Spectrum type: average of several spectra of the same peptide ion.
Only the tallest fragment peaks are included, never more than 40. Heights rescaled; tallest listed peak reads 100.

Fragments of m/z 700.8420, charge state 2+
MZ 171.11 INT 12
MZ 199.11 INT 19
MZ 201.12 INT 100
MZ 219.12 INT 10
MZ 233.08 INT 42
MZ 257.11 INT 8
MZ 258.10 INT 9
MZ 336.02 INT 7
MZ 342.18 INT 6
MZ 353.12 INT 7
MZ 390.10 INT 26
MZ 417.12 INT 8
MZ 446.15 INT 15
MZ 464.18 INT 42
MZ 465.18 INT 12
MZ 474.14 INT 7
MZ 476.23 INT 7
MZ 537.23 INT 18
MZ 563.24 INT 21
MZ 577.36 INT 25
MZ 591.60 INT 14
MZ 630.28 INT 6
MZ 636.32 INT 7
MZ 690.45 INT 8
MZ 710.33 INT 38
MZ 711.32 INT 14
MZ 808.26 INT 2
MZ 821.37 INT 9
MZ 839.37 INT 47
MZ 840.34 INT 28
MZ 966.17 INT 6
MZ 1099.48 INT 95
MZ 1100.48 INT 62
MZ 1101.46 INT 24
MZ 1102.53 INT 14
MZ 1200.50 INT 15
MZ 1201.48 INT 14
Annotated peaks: 464.18 -> y4, 563.24 -> y5, 710.33 -> y6, 839.37 -> y7, 1099.48 -> y9, 1200.50 -> y10, 201.12 -> b2, 446.15 -> y4-H2O, 821.37 -> y7-H2O, 465.18 -> y4 13C, 711.32 -> y6 13C, 840.34 -> y7 13C, 1100.48 -> y9 13C, 1201.48 -> y10 13C
Sequence: SLTPYEFVEGMK
How sure: 99%
PTMs: none | Molecular formula: C64H97N13O20S | Intensity explained: 64% | Cleavages seen: 6 of 11 | Stretches of unproven order: S1-L2, P4-Y5, E9-K12

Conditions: The sample material stems from Zea mays. Fragmentation | HCD. Fragment masses are of low resolution, good to about 0.5 m/z.